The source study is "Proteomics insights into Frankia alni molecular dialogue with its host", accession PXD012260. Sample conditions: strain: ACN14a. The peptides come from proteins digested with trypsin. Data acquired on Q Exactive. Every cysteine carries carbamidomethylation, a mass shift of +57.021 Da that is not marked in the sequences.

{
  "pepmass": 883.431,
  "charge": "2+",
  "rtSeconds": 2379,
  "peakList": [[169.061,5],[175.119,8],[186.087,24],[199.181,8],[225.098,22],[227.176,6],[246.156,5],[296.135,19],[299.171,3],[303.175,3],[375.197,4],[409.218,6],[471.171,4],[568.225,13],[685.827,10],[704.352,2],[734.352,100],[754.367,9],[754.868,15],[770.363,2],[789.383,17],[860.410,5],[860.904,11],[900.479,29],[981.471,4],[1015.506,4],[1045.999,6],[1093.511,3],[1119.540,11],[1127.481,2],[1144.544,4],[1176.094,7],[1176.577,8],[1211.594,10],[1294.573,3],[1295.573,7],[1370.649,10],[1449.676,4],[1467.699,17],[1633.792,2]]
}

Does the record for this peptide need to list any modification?
No.

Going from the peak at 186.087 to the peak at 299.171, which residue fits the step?
Observed difference: 113.084. Matching residue: leucine or isoleucine (L/I). Residue mass: 113.084.

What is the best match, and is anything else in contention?
GQIPPEEDPVLTDEAR, 0.99

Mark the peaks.
169.061,b2-NH3+
175.119,y1+
186.087,b2+
246.156,y2+
299.171,b3+
375.197,y3+
471.171,internal-PEED
568.225,internal-PPEED
685.827,y12++
704.352,y6+
734.352,y13++
900.479,y8+
1015.506,y9+
1144.544,y10+
1370.649,y12+
1449.676,y13-H2O+
1467.699,y13+

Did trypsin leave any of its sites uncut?
There are none.

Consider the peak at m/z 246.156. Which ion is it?
Identity of m/z 246.156: y2+ - the last 2 residues (AR), charge 1+.

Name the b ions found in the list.
b2 and b3.

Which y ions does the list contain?
y1, y2, y3, y6, y8, y9, y10, y12 and y13.